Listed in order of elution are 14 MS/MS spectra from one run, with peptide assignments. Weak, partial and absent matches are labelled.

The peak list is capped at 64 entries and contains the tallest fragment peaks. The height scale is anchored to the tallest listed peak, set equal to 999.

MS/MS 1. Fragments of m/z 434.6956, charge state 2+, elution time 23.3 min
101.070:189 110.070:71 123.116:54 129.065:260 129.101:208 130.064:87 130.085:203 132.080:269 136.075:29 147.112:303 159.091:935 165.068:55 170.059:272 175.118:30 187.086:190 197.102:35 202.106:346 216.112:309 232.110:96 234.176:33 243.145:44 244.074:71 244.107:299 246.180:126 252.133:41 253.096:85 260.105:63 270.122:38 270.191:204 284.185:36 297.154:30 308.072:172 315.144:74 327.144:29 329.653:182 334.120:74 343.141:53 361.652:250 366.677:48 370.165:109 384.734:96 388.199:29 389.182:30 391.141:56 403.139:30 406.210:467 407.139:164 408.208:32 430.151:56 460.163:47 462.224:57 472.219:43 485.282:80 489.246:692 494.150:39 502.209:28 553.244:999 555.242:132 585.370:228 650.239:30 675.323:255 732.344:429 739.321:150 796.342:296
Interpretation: AGWM[+15.9949]C[+57.0215]VK as its M+1 isotope
Reliability: almost certain
Not ruled out: none
Calculated mass: 866.3779 Da; Explained intensity: 70%; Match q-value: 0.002; Observed mass: 867.377 Da (M+1 peak)
Labelled peaks: y4 (553.24), W immonium (159.09), y4-64 (489.25), y3 (406.21), y6-64 (732.34), int(GW-28) (216.11), y1 (147.11), int(GW) (244.11), y6 (796.34), b2 (129.07), y5-64 (675.32), y5-17^2 (361.65), y1-18 (129.10), y1-17 (130.09), a2 (101.07), int(M[+15.9949]C[+57.0215]) (308.07), int(M[+15.9949]C[+57.0215]V) (407.14), y5 (739.32), y2 (246.18), y5^2 (370.17), int(C[+57.0215]V-28) (232.11), int(WM[+15.9949]) (334.12), b3 (315.14), int(C[+57.0215]V) (260.11), int(GWM[+15.9949]) (391.14), int(WM[+15.9949]C[+57.0215]) (494.15), y3-17 (389.18), y3-18 (388.20)

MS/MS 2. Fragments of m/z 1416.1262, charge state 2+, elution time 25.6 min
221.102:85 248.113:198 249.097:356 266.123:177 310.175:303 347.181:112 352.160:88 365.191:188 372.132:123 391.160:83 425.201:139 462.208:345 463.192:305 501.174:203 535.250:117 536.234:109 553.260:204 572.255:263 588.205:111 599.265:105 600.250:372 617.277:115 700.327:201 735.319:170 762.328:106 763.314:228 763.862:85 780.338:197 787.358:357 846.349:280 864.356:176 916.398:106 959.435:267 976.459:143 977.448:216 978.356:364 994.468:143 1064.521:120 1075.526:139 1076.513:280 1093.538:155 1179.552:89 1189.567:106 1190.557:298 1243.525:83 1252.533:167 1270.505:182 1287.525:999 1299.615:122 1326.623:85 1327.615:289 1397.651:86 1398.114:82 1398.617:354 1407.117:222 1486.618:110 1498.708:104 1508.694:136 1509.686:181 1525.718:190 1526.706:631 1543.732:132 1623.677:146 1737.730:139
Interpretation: QHVDHYTLVNHAQPNC[+57.0215]ESFQDYK as its M+1 isotope
Reliability: almost certain
Not ruled out: none
Calculated mass: 2829.2565 Da; Explained intensity: 78%; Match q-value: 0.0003; Observed mass: 2830.238 Da (M+1 peak)
Labelled peaks: y10 (1287.53), b13-17 (1526.71), b5-17 (600.25), y6 (787.36), b2-17 (249.10), b4-18 (462.21), b4-17 (463.19), y2 (310.18), b10-17 (1190.56), b11-17 (1327.62), b9-17 (1076.51), b6-17 (763.31), prec-17^2 (1407.12), b8-17 (977.45), y4 (553.26), int(PNC[+57.0215]E) (501.17), y5 (700.33), b2-18 (248.11), b6 (780.34), b13-18 (1525.72), b3 (365.19), y10-17 (1270.51), b2 (266.12), b7-17 (864.36), b21-17^2 (1252.53), b9 (1093.54), y13 (1623.68), b8-18 (976.46), b8 (994.47), b9-18 (1075.53), y3 (425.20), y14 (1737.73), b13 (1543.73), int(PNC[+57.0215]) (372.13), y4-18 (535.25), b5 (617.28), b3-18 (347.18), int(PNC[+57.0215]ES) (588.21), y12 (1486.62), y4-17 (536.23), y7 (916.40), b6-18 (762.33), b10-18 (1189.57), b5-18 (599.27), int(HVD) (352.16), b13-17^2 (763.86), b11-18 (1326.62), int(FQD) (391.16)

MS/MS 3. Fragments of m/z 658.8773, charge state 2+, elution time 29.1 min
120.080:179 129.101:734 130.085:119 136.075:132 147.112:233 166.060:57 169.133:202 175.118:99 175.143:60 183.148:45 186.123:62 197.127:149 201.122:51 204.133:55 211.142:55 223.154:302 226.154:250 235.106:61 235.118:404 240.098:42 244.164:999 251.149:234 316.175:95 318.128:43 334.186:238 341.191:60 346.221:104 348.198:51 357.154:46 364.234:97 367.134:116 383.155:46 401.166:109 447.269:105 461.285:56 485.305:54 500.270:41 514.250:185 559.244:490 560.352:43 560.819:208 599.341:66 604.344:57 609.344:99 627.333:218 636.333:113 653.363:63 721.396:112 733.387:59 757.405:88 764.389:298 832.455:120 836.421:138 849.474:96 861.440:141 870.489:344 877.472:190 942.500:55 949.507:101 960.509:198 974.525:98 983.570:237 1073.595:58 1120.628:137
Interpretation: VPHIIEE[+14.0157]QIPK
Reliability: about even
Not ruled out: VPHIIE[+14.0157]EQIPK (about even)
Positional isomers that this scan does not fully resolve.
Observed mass: 1315.740 Da
Labelled peaks (best match): y2 (244.16), y1-18 (129.10), y7 (870.49), y2-18 (226.15), b3 (334.19), y8 (983.57), y1 (147.11), y9^2 (560.82), a2 (169.13), b8 (960.51), int(IEE[+14.0157]Q) (514.25), b2 (197.13), y9 (1120.63), b7 (832.46), y1-17 (130.09), int(EE[+14.0157]Q) (401.17), b4 (447.27), y10^2 (609.34), int(HII) (364.23), b3-18 (316.18), y6 (757.41), int(PHIIEE[+14.0157]) (733.39), b9 (1073.60), int(PHII) (461.29), b8-18 (942.50), y4 (485.31), int(PHI) (348.20), int(EE[+14.0157]Q-18) (383.16), b5 (560.35)

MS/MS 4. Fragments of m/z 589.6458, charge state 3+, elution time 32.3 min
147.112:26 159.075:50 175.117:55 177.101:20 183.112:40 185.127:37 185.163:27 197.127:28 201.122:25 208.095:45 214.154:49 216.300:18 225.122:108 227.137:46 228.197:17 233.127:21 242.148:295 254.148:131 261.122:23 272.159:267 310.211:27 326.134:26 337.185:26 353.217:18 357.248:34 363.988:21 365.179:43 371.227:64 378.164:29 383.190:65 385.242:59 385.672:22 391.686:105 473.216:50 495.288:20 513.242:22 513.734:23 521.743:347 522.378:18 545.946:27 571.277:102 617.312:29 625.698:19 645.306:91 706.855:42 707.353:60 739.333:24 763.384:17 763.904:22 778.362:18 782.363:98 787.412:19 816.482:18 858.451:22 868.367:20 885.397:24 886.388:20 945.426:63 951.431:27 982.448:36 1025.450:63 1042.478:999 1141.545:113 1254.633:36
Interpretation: IQISALVPYHFH[+57.0215]ER
Reliability: more likely than not
Not ruled out: none
Observed mass: 1765.916 Da
Labelled peaks: y7 (1042.48), y7^2 (521.74), b2 (242.15), int(ISA) (272.16), int(ISA-18) (254.15), y8 (1141.55), b2-17 (225.12), y5^2 (391.69), y8^2 (571.28), y5 (782.36), y4 (645.31), int(SALV) (371.23), y6 (945.43), y7-17 (1025.45), y11^2 isotope (707.35), int(ISAL) (385.24), y1 (175.12), y6^2 (473.22), int(SA) (159.08), a2 (214.15), y11^2 (706.86), int(IS-18) (183.11), int(AL) (185.13), y9 (1254.63), int(VP) (197.13), int(LVP) (310.21), int(IS) (201.12), int(PY) (261.12), int(PY-28) (233.13), b5-18 (495.29), int(PYHFH[+57.0215]E) (868.37)

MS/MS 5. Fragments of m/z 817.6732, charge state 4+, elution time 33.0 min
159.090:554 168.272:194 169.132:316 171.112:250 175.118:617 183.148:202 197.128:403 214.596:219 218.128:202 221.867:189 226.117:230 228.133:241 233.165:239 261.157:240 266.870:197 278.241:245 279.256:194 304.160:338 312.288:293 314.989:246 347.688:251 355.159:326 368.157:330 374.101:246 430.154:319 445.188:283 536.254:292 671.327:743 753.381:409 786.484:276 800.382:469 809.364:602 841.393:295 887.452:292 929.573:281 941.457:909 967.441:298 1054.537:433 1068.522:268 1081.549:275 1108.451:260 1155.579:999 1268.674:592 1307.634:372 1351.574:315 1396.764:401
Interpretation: LKPVSGNAPASSSANLFDNKLTIGNVVMHER as its M+1 isotope
Reliability: about even
Not ruled out: LKPVSGNAPASSSANLFDN[+0.9840]KLTIGNVVMHER (less likely)
The 1 Da shift has two readings: isotope or deamidation.
Observed mass: 3266.664 Da (M+1 peak)
Labelled peaks (best match): y10 (1155.58), y8 (941.46), y5 (671.33), y1 (175.12), y11 (1268.67), y9 (1054.54), y12 (1396.76), y2 (304.16)

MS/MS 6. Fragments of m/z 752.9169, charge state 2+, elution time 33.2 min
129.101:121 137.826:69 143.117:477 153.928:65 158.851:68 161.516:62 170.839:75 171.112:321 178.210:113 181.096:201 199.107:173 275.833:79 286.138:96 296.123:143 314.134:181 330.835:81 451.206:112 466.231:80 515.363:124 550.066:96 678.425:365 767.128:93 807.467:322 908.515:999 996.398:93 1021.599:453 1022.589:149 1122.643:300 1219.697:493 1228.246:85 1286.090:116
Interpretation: GIDPTITEYALK[+28.0313]R
Reliability: more likely than not
Not ruled out: GIDPTITEYALKR[+28.0313] (less likely)
Positional isomers that this scan does not fully resolve.
Observed mass: 1503.819 Da
Labelled peaks (best match): y7 (908.52), y10 (1219.70), a2 (143.12), y8 (1021.60), y5 (678.43), y6 (807.47), b2 (171.11), y9 (1122.64), int(PT-18) (181.10), int(DPT) (314.13), int(PT) (199.11), int(DPT-18) (296.12), y4 (515.36), b3 (286.14), b5-18 (466.23)

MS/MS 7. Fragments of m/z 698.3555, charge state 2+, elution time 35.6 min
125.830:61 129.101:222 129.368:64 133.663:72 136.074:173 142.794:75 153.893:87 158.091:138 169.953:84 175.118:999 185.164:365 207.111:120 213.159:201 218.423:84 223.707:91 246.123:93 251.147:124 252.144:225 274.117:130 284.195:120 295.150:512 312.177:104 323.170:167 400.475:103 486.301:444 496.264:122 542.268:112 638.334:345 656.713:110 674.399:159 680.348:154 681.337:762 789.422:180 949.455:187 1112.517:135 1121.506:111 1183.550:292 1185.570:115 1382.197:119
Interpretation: none found
Observed mass: 1394.696 Da

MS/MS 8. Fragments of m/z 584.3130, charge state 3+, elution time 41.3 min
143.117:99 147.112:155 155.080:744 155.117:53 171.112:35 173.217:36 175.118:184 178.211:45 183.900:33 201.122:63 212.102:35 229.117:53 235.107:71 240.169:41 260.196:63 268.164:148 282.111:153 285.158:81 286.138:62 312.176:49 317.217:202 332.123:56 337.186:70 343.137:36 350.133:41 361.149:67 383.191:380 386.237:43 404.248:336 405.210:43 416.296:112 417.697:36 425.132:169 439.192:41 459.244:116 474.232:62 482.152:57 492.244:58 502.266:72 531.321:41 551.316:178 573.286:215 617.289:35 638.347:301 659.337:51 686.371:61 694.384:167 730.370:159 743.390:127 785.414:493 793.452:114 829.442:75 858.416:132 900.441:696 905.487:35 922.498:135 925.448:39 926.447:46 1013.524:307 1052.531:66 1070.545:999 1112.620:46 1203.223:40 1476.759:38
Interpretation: [+26.0157]-FKLDEAVEVYDKLR
Reliability: less likely
Not ruled out: none
Observed mass: 1749.917 Da
Labelled peaks: y1 (175.12), y5 (694.38), b6 (730.37), y7 (922.50), y6 (793.45), y3 (416.30), b2-17 (285.16), b7 (829.44), b5 (659.34), y4 (531.32)

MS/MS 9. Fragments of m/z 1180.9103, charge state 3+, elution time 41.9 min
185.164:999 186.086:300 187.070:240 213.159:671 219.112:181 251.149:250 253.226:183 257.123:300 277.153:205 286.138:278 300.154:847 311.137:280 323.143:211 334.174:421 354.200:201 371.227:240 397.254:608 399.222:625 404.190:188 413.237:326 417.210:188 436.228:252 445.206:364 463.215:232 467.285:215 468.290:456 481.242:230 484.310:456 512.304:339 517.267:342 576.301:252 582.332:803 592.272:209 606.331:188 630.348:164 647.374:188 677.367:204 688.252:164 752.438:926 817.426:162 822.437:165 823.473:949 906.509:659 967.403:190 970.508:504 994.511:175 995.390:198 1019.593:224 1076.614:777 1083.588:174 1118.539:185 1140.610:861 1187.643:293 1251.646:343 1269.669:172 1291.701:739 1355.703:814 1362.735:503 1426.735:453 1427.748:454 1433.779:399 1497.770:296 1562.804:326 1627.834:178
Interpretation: LVEGLYFAGQIN[+0.9840]GTTGYEEAASQGLM[+15.9949]AGINAHLK
Reliability: more likely than not
Not ruled out: LVEGLYFAGQINGTTGYEEAASQGLM[+15.9949]AGINAHLK as its M+1 isotope (less likely)
Observed mass: 3539.709 Da
Labelled peaks (best match): a2 (185.16), y8 (823.47), y7 (752.44), y11 (1140.61), int(EGL) (300.15), y13 (1355.70), y5 (582.33), y11-64 (1076.61), y13-64 (1291.70), b2 (213.16), y9-64 (906.51), b4 (399.22), y3 (397.25), y9 (970.51), y14-64 (1362.74), y4 (468.29), a5 (484.31), y14 isotope (1427.75), y14 (1426.74), int(GLY) (334.17), y15-64 (1433.78), y12-17 (1251.65), b5 (512.30), int(AGQ) (257.12), int(GQ) (186.09), y15 (1497.77), int(YF) (311.14), int(VEG) (286.14), int(INAH) (436.23), int(HL) (251.15), a4 (371.23), int(EG) (187.07), int(EGLY) (463.22), int(GLYF) (481.24), y10-64 (1019.59), int(NAH) (323.14), int(LY) (277.15), int(FAGQ) (404.19), int(FA) (219.11), y10 (1083.59), b7 (822.44)

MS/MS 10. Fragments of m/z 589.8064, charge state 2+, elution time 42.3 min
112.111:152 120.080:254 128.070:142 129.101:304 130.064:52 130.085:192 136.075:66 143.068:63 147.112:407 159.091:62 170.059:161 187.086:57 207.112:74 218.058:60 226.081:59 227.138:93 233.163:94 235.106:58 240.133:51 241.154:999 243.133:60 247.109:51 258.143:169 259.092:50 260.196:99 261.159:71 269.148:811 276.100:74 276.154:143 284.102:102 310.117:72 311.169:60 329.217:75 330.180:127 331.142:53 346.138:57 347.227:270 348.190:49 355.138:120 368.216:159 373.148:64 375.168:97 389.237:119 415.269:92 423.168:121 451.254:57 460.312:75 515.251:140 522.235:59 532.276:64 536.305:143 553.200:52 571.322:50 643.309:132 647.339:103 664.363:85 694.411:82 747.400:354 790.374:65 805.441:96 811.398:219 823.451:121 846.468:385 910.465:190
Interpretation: [+26.0157]-LEVM[+15.9949]QFLEK
Reliability: highly likely
Not ruled out: none
Calculated mass: 1177.6053 Da; Mass error: -6.0 ppm; Explained intensity: 69%; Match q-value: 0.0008; Observed mass: 1177.598 Da
Labelled peaks: a2 (241.15), b2 (269.15), y1 (147.11), y7-64 (846.47), y6-64 (747.40), y1-18 (129.10), F immonium (120.08), y6 (811.40), y1-17 (130.09), y7 (910.47), y2-18 (258.14), b3 (368.22), a1 (112.11), y4 (536.31), y2 (276.15), b4 (515.25), b5 (643.31), int(M[+15.9949]QF) (423.17), y3 (389.24), y5-17 (647.34), int(VM[+15.9949]Q) (375.17), int(FL-28) (233.16), y5 (664.36), int(M[+15.9949]Q) (276.10), int(FL) (261.16), b6 (790.37), int(LE) (243.13), int(VM[+15.9949]QF) (522.24), b4-64 (451.25), int(VM[+15.9949]) (247.11)

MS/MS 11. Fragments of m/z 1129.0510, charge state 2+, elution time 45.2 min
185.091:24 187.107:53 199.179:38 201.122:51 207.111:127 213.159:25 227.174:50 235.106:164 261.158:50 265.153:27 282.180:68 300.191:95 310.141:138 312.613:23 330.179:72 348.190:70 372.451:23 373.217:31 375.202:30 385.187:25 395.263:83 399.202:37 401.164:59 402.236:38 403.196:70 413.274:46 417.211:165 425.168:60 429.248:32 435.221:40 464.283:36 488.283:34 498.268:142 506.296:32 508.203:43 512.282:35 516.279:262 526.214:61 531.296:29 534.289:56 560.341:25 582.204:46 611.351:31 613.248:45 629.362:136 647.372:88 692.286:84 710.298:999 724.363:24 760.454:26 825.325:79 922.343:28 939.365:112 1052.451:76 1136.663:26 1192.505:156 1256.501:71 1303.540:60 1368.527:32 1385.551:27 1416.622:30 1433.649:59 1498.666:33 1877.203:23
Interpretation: SFISVLILQGM[+15.9949]INDPSTDM[+31.9898]K
Reliability: highly likely
Not ruled out: none
Calculated mass: 2256.1018 Da; Mass error: -6.3 ppm; Explained intensity: 78%; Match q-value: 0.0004; Observed mass: 2256.087 Da
Labelled peaks: y6 (710.30), b5-18 (516.28), b4-18 (417.21), b2 (235.11), y11-64 (1192.51), y2 (310.14), b6-18 (629.36), a2 (207.11), y8 (939.37), int(ISV) (300.19), b6 (647.37), y6-18 (692.29), y7 (825.33), y9 (1052.45), b3-18 (330.18), y11 (1256.50), b3 (348.19), int(ISV-18) (282.18), y4 (526.21), y3 (425.17), y13-64 (1433.65), int(DPST) (401.16), b5 (534.29), int(SV) (187.11), int(IS) (201.12), int(LI) (227.17), int(FI) (261.16), int(ISVL) (413.27), y5 (613.25), y4-18 (508.20), b4 (435.22), int(LI-28) (199.18), a5 (506.30), y8-17 (922.34), b7 (760.45), int(VL) (213.16), int(PS) (185.09)

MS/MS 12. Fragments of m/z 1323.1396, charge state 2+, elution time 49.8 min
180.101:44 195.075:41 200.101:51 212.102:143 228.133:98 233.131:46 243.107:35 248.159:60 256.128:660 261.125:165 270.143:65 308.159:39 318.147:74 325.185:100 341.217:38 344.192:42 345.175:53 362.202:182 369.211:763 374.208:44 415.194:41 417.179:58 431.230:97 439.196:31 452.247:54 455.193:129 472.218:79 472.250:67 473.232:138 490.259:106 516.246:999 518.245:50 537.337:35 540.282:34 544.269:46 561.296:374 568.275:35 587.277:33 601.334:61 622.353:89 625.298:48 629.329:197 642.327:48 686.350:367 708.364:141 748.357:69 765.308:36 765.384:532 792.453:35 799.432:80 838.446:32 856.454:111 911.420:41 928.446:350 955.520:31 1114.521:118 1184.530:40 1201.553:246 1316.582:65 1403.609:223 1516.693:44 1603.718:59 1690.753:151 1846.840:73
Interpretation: [+26.0157]-TQLM[+15.9949]IGLGVSSISDSWYGFAQNTK
Reliability: highly likely
Not ruled out: none
Calculated mass: 2644.2843 Da; Mass error: -7.4 ppm; Explained intensity: 87%; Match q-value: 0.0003; Observed mass: 2644.265 Da
Labelled peaks: b4 (516.25), b3 (369.21), b2 (256.13), y7 (765.38), y5 (561.30), b6 (686.35), y8 (928.45), y10 (1201.55), y12 (1403.61), b5 (629.33), y3 (362.20), int(LM[+15.9949]) (261.13), y15 (1690.75), y6 (708.36), y4-17 (473.23), y9 (1114.52), b8 (856.45), y4 (490.26), a2 (228.13), int(LM[+15.9949]IG) (431.23), b6-64 (622.35), b7 (799.43), int(M[+15.9949]IG) (318.15), y17 (1846.84), y7-17 (748.36), y4-18 (472.25), y11 (1316.58), a5 (601.33), y2 (248.16), y14 (1603.72), b4-64 (452.25), y3-17 (345.18), int(AQ) (200.10), int(LM[+15.9949]-28) (233.13), y5-17 (544.27), y13 (1516.69), int(LM[+15.9949]I) (374.21), y3-18 (344.19), y8-17 (911.42), y10-17 (1184.53), a3 (341.22), b8-64 (792.45), int(QN) (243.11), b8-18 (838.45), b9 (955.52), int(YGFA) (439.20)

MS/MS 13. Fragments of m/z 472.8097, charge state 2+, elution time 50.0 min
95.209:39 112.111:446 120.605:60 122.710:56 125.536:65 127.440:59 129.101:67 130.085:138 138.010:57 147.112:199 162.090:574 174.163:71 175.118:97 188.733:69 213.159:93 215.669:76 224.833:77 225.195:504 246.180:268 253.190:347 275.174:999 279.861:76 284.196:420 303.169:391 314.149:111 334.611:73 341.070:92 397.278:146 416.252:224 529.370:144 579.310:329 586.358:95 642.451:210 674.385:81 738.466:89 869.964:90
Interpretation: [+26.0157]-LYLVAIVK
Reliability: highly likely
Not ruled out: none
Calculated mass: 943.6106 Da; Mass error: -6.1 ppm; Explained intensity: 55%; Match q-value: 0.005; Observed mass: 943.605 Da
Labelled peaks: a2 (275.17), a1 (112.11), int(LVA) (284.20), b2 (303.17), y2 (246.18), b3 (416.25), y6 (642.45), y1 (147.11), int(LVAI) (397.28), y5 (529.37), y1-17 (130.09), b5 (586.36), int(LV) (213.16), y1-18 (129.10)

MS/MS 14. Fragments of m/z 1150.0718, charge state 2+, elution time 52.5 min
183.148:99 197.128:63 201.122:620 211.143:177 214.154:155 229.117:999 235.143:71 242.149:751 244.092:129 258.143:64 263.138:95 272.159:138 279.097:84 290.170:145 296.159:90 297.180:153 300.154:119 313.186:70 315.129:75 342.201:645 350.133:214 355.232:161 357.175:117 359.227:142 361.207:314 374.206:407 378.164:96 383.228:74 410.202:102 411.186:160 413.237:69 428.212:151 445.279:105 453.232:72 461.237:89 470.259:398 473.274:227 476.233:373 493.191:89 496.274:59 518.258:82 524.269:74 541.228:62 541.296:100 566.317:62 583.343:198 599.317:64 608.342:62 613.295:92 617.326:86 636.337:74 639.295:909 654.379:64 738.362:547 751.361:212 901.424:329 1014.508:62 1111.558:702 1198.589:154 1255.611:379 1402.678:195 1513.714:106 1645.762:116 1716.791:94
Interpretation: DLLQLADQFGSPLYVYDAE[+14.0157]K
Reliability: highly likely
Not ruled out: none
Calculated mass: 2298.1420 Da; Mass error: -5.6 ppm; Explained intensity: 86%; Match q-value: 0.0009; Observed mass: 2298.129 Da
Labelled peaks: b2 (229.12), y5 (639.30), int(LQ) (242.15), y9 (1111.56), b3 (342.20), a2 (201.12), y6 (738.36), int(PLY) (374.21), b4 (470.26), y11 (1255.61), y4 (476.23), y7 (901.42), y3 (361.21), int(PLYV) (473.27), int(YDA) (350.13), int(PLYVYD) (751.36), b5 (583.34), y12 (1402.68), int(PL) (211.14), int(LLQ) (355.23), int(LQ-28) (214.15), y10 (1198.59), int(QLAD) (428.21), y2 (290.17), y2-18 (272.16), int(DQ) (244.09), int(LAD) (300.15), y14 (1645.76), y13-17 (1513.71), int(PL-28) (183.15), int(VYD) (378.16), int(YV) (263.14), y15 (1716.79), int(SPLY) (461.24), int(YDAE[+14.0157]) (493.19), int(YD) (279.10), int(ADQ) (315.13), int(PLYVY) (636.34), b4-17 (453.23), int(YV-28) (235.14), int(QLA) (313.19), b6 (654.38), y8 (1014.51), b5-17 (566.32), int(YVYD) (541.23)

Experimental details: The sample analysed here came from Flavobacterium johnsoniae UW101. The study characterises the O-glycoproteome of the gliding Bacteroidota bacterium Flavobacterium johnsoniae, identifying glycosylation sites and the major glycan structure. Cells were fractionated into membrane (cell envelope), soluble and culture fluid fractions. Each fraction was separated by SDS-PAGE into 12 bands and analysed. Cells fractionated into membrane, soluble and culture fluid; SDS-PAGE, 12 gel bands excised, in-gel trypsin digestion; label-free LC-MS/MS on Orbitrap Fusion Lumos. Recorded for this sample: strain: UW101; material: soluble fraction; extract: SDS-PAGE gel bands, trypsin digest. The protease here was trypsin. The experiment used Orbitrap Fusion Lumos as its mass spectrometer.